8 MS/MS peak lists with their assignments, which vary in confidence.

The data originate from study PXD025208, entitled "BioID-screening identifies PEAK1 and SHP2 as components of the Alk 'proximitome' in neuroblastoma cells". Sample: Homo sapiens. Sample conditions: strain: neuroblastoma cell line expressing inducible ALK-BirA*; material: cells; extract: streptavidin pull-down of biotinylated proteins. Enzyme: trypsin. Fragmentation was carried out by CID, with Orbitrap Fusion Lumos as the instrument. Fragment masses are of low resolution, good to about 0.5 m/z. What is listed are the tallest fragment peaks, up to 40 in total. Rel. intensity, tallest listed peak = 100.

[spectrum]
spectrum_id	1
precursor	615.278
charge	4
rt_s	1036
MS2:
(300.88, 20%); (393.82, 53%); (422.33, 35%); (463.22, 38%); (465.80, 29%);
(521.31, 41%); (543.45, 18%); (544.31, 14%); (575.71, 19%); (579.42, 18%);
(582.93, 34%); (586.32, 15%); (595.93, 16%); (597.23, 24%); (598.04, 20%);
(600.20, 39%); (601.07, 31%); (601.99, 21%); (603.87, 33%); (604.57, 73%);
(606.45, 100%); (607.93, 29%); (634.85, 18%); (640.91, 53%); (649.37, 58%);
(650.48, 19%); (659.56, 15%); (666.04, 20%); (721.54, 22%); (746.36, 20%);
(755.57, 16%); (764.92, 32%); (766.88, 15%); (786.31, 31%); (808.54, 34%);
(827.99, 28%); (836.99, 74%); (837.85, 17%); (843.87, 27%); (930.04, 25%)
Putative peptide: (+304.21)-SEQHGSSSGSSSSYGQ(+0.98)HGSGSR
Match confidence: 55%
Could also be: (+304.21)-SEQHGSSSGSSSSYGQHGSGSR isolated at M+1 (30%)
Deamidation and a 13C precursor both add about 1 Da.
Neutral mass: 2457.083 Da
Fragment assignments for the first candidate:
| m/z | ion |
|---|---|
| 300.88 | y6^2+ |
| 393.82 | b4^2+ or y8^2+ |
| 422.33 | b5^2+ |
| 463.22 | y5 |
| 465.80 | b6^2+ |
| 521.31 | b2 |
| 600.20 | y6 |
| 649.37 | b3 or y13^2+ |
| 721.54 | y15^2+ |
| 746.36 | b13-H2O^2+ |
| 755.57 | b13^2+ |
| 764.92 | y16^2+ |
| 786.31 | y8 or b4 |
| 808.54 | y17^2+ |
| 827.99 | b14-H2O^2+ or y18-H2O^2+ |
| 836.99 | y18^2+ or b14^2+ |
| 930.04 | b16^2+ |

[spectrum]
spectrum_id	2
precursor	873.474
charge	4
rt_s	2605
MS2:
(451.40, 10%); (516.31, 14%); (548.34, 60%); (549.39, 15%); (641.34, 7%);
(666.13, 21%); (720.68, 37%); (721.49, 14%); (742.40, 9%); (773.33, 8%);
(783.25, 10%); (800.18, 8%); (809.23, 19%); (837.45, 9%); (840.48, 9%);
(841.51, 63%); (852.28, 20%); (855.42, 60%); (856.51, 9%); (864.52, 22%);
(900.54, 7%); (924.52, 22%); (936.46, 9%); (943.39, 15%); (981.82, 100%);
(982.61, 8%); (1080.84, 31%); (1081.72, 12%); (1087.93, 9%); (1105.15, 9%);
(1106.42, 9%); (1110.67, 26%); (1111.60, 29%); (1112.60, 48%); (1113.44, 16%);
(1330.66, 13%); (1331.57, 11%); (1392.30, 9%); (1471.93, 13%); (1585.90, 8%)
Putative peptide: (+304.21)-AQTDK(+304.21)ETSEEK(+304.21)PPAEGSEDPK(+304.21) isolated at M+1
Match confidence: 99%
Formula: C125[13C]28H249N29[15N]8O53 | Monoisotopic mass: 3488.8629 Da | Explained intensity: 62% | Bonds covered: 11 of 20 | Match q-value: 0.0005 | Neutral mass: 3489.867 Da (M+1 peak) | Stretches of unproven order: A1-D4, K5-E6, T7-E9, P12-A14, G16-S17
Fragment assignments:
| m/z | ion |
|---|---|
| 451.40 | y1 |
| 548.34 | y2 |
| 549.39 | y2 M+1 |
| 641.34 | b6^2+ |
| 666.13 | y10^2+ |
| 720.68 | b4 or b11^3+ |
| 800.18 | b9^2+ |
| 809.23 | b14^3+ |
| 852.28 | b15^3+ |
| 855.42 | b10-H2O^2+ |
| 864.52 | b10^2+ |
| 900.54 | b17^3+ |
| 924.52 | y17^3+ |
| 936.46 | y6 |
| 943.39 | b18^3+ |
| 981.82 | b19^3+ |
| 1080.84 | b11^2+ |
| 1105.15 | y15^2+ |
| 1330.66 | y10 |
| 1331.57 | y10 M+1 |
| 1471.93 | b19^2+ |

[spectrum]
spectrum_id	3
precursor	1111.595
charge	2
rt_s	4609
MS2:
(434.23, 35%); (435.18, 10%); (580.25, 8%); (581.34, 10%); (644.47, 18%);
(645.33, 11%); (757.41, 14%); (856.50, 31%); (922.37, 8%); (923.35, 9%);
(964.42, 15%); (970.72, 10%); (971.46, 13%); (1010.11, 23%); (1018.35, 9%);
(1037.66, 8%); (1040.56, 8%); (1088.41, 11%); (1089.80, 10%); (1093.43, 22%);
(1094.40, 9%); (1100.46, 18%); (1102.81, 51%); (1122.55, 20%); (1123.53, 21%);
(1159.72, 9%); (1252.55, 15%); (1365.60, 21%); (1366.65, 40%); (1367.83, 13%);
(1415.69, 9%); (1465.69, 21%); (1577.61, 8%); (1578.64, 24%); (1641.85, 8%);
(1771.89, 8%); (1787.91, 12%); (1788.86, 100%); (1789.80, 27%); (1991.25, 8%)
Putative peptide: (+304.21)-EPLLVNESLNVEN(+0.98)SGFR
Match confidence: 40%
Could also be: (+304.21)-EPLLVNESLNVENSGFR isolated at M+1 (40%); (+304.21)-EPLLVN(+0.98)ESLNVENSGFR (5%)
Deamidation and a 13C precursor both add about 1 Da.
Neutral mass: 2221.175 Da
Fragment assignments for the first candidate:
| m/z | ion |
|---|---|
| 434.23 | b1 |
| 435.18 | b1 M+1 |
| 581.34 | y5 |
| 644.47 | b3 |
| 757.41 | b4 |
| 856.50 | b5 |
| 923.35 | y8 |
| 970.72 | b6 |
| 1102.81 | p-H2O^2+ |
| 1123.53 | y10 |
| 1252.55 | y11 |
| 1366.65 | y12 |
| 1367.83 | y12 M+1 |
| 1465.69 | y13 |
| 1578.64 | y14 |
| 1641.85 | b12 |
| 1771.89 | y16-NH3 |
| 1788.86 | y16 |
| 1789.80 | y16 M+1 |

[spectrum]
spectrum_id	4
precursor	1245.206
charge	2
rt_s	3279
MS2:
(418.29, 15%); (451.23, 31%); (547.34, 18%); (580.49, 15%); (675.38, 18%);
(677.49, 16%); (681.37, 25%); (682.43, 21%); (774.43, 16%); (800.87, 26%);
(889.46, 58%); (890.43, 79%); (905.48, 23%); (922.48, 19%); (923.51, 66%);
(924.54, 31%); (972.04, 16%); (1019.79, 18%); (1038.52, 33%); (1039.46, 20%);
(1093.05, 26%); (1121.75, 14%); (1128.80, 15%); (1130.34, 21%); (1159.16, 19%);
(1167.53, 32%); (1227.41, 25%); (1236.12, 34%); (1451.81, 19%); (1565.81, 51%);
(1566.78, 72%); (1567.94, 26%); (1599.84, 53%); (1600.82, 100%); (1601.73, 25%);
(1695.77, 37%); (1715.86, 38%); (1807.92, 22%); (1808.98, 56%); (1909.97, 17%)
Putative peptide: (+304.21)-IEQVDK(+304.21)EDEITEK(+304.21) isolated at M+1
Match confidence: 99%
Formula: C90[13C]21H185N19[15N]6O37 | Monoisotopic mass: 2487.3890 Da | Explained intensity: 48% | Bonds covered: 11 of 12 | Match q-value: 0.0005 | Neutral mass: 2488.397 Da (M+1 peak) | Stretches of unproven order: E9-I10
Fragment assignments:
| m/z | ion |
|---|---|
| 418.29 | b1 |
| 451.23 | y1 |
| 547.34 | b2 |
| 580.49 | y2 |
| 675.38 | b3 |
| 681.37 | y3 |
| 774.43 | b4 |
| 800.87 | y8^2+ |
| 889.46 | b5 |
| 905.48 | y5-H2O |
| 923.51 | y5 |
| 924.54 | y5 M+1 |
| 1019.79 | b12^2+ |
| 1038.52 | y6 |
| 1039.46 | y6 M+1 |
| 1167.53 | y7 |
| 1236.12 | p-H2O^2+ |
| 1565.81 | b8 |
| 1599.84 | y8 |
| 1807.92 | b10 |

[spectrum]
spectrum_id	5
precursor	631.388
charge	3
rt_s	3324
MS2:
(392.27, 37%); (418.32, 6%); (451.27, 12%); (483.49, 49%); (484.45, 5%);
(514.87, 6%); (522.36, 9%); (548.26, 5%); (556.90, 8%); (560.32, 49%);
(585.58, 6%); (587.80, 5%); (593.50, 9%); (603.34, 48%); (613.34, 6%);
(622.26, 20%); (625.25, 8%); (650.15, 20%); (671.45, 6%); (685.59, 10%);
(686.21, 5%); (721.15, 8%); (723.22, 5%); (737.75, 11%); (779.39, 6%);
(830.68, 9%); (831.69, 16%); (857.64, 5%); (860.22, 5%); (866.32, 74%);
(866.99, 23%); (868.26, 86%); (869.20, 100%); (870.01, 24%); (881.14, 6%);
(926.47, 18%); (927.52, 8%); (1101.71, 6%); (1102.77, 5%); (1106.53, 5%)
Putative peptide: (+304.21)-IK(+304.21)DFGEAAK(+304.21) isolated at M+1
Match confidence: 99%
Formula: C68[13C]21H146N14[15N]6O23 | Monoisotopic mass: 1890.1396 Da | Explained intensity: 25% | Bonds covered: 7 of 8 | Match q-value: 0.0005 | Neutral mass: 1891.142 Da (M+1 peak) | Stretches of unproven order: K2-D3
Fragment assignments:
| m/z | ion |
|---|---|
| 418.32 | b1 |
| 451.27 | y1 |
| 483.49 | b3^2+ |
| 522.36 | y2 |
| 556.90 | b4^2+ |
| 585.58 | b5^2+ |
| 593.50 | y3 |
| 625.25 | p-H2O^3+ |
| 650.15 | b6^2+ |
| 685.59 | b7^2+ |
| 721.15 | b8^2+ |
| 737.75 | y8^2+ |
| 779.39 | y5 |
| 926.47 | y6 |
| 927.52 | y6 M+1 |

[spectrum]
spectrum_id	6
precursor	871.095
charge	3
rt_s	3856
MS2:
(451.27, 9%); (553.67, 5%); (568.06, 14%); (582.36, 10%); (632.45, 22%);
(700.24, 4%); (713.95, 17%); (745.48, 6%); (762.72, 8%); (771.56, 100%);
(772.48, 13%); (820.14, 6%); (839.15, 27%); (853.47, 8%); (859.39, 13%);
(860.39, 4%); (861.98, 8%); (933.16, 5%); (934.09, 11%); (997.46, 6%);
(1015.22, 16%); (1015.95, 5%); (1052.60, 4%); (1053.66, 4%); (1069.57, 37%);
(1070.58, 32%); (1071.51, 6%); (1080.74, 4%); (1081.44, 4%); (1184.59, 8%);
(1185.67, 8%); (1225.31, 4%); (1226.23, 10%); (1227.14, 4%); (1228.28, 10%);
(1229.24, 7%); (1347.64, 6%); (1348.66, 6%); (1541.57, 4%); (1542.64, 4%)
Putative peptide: (+304.21)-AMMSQSGHEYDPINYMK(+304.21) isolated at M+1
Match confidence: 99%
Formula: C101[13C]14H178N24[15N]4O34S3 | Monoisotopic mass: 2609.2573 Da | Explained intensity: 70% | Bonds covered: 10 of 16 | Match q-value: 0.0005 | Neutral mass: 2610.263 Da (M+1 peak) | Stretches of unproven order: A1-Q5, S6-G7, P12-I13
Fragment assignments:
| m/z | ion |
|---|---|
| 451.27 | y1 |
| 568.06 | b8^2+ |
| 582.36 | y2 |
| 632.45 | b9^2+ |
| 713.95 | b10^2+ |
| 745.48 | y3 |
| 762.72 | b11-H2O^2+ or b11-NH3^2+ |
| 771.56 | b11^2+ |
| 853.47 | b5 |
| 859.39 | y4 |
| 860.39 | y4 M+1 |
| 997.46 | b7 |
| 1015.22 | b15^2+ |
| 1069.57 | y6 |
| 1070.58 | y6 M+1 |
| 1080.74 | b16^2+ |
| 1184.59 | y7 |
| 1347.64 | y8 |
| 1348.66 | y8 M+1 |
| 1541.57 | b11 |
| 1542.64 | b11 M+1 |

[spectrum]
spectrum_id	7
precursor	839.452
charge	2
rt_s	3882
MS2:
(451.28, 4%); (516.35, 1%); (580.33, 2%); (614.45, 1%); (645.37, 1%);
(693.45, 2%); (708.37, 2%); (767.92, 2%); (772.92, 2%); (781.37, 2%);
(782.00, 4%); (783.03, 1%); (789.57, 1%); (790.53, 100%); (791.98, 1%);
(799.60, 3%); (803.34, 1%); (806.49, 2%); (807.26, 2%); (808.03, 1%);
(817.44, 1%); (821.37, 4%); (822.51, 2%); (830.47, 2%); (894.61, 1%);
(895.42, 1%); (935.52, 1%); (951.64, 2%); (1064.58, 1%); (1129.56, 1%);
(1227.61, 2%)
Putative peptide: (+304.21)-AAS(+79.97)EELLEK(+304.21)
Match confidence: 95%
Formula: C58[13C]14H123N12[15N]4O26P | Monoisotopic mass: 1676.8883 Da | Explained intensity: 75% | Bonds covered: 4 of 8 | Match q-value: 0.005 | Neutral mass: 1676.889 Da | Stretches of unproven order: A1-E5
Fragment assignments:
| m/z | ion |
|---|---|
| 451.28 | y1 |
| 516.35 | b3-H3PO4 |
| 580.33 | y2 |
| 645.37 | b4-H3PO4 |
| 693.45 | y3 |
| 790.53 | p-H3PO4^2+ |
| 806.49 | y4 |
| 830.47 | p-H2O^2+ |
| 1129.56 | b8-H3PO4 |
| 1227.61 | b8 |

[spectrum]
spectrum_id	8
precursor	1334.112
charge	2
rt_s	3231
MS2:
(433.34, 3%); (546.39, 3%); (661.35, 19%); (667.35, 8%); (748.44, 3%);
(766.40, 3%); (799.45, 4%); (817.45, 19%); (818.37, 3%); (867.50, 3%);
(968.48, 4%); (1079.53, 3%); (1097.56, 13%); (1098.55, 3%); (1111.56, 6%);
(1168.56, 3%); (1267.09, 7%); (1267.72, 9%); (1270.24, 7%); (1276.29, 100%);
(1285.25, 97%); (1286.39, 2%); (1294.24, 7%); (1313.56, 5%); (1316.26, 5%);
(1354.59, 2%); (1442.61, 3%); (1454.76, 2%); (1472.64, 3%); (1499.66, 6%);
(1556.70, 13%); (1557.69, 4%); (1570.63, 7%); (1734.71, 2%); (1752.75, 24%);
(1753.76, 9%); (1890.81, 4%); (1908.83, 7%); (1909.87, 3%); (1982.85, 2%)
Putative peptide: (+304.21)-QIDSS(+79.97)PVGGETDETTVSQNYR
Match confidence: 95%
Formula: C101[13C]7H173N28[15N]2O46P | Monoisotopic mass: 2666.2033 Da | Explained intensity: 66% | Bonds covered: 14 of 20 | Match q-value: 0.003 | Neutral mass: 2666.209 Da | Stretches of unproven order: P6-V7, T11-D12, S17-R21
Fragment assignments:
| m/z | ion |
|---|---|
| 433.34 | b1 |
| 546.39 | b2 |
| 661.35 | b3 |
| 667.35 | y5 |
| 748.44 | b4 |
| 766.40 | y6 |
| 817.45 | b5-H3PO4 |
| 818.37 | b5-H3PO4 M+1 |
| 867.50 | y7 |
| 968.48 | y8 |
| 1079.53 | y9-H2O |
| 1097.56 | y9 |
| 1098.55 | y9 M+1 |
| 1111.56 | b7 |
| 1168.56 | b8 |
| 1285.25 | p-H3PO4^2+ |
| 1313.56 | y11 |
| 1354.59 | b10 |
| 1442.61 | y12 |
| 1472.64 | b12-H3PO4 |
| 1499.66 | y13 |
| 1556.70 | y14 |
| 1557.69 | y14 M+1 |
| 1570.63 | b12 |
| 1734.71 | y16-H2O |
| 1752.75 | y16 |
| 1753.76 | y16 M+1 |
| 1908.83 | y18-H3PO4 |
| 1909.87 | y18-H3PO4 M+1 |
| 1982.85 | b16-H2O |